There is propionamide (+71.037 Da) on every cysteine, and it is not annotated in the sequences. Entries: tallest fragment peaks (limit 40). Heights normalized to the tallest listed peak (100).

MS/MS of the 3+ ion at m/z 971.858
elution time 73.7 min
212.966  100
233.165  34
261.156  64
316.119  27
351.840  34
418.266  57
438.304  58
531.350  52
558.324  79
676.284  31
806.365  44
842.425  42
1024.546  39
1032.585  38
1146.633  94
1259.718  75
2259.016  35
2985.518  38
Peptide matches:
  KVPIVM(ox)AQEGESLQQLNDSSVIISALK | weak
Peak identities:
* 418.266 = y4
* 438.304 = b4
* 531.350 = y5
* 1032.585 = y10
* 1146.633 = y11
* 1259.718 = y12

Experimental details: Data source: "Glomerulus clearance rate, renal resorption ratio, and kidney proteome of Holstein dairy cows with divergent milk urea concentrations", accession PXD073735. In terms of species, the sample is from Bos taurus. The sample: strain: German Holstein; material: kidney cortex and medulla; medium: total mixed ration, 15% crude protein. Enzymatic digestion was performed using trypsin. Acquisition instrument: Q Exactive HF.